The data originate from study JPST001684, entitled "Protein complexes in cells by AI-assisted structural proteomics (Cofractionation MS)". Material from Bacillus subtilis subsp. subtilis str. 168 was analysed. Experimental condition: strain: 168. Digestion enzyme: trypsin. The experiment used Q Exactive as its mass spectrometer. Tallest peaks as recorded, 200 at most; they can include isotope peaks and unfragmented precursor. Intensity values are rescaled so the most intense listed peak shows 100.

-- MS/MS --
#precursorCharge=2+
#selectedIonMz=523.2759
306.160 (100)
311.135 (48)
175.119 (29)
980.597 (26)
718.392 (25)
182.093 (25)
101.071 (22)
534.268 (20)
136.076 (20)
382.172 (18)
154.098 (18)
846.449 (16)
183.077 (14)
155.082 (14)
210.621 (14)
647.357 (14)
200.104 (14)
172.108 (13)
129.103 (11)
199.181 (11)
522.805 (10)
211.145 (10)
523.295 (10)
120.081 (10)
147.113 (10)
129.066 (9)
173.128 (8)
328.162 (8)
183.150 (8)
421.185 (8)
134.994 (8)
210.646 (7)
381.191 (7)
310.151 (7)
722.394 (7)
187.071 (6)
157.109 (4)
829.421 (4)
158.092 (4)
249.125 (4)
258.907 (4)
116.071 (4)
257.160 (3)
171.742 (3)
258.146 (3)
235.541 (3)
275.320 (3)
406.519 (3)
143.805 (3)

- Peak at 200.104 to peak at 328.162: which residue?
  The match is glutamine (Q): gap 128.058, residue mass 128.059.

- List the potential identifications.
  QAQAILDMR
Probability: 99%

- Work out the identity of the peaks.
  - 175.119: y1+
- 306.160: y2+
- 421.185: y3+
- 534.268: y4+
- 647.357: y5+
- 718.392: y6+
- 846.449: y7+
- 200.104: b2+
- 328.162: b3+
- 157.109: y1-H2O+
- 158.092: y1-NH3+
- 829.421: y7-NH3+
- 182.093: b2-H2O+
- 183.077: b2-NH3+
- 310.151: b3-H2O+
- 311.135: b3-NH3+
- 381.191: b4-H2O+
- 382.172: b4-NH3+
- 101.071: a1+
- 172.108: a2+

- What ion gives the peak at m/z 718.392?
  What appears at m/z 718.392 is y6+, namely the last 6 residues (AILDMR), charge 1+.

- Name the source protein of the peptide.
  DNA gyrase subunit A (gyrA, P05653), residues 420 to 428.

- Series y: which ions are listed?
  y1, y2, y3, y4, y5, y6 and y7.

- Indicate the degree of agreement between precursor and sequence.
  The computed m/z is 523.2766; the error is therefore -1.3 ppm.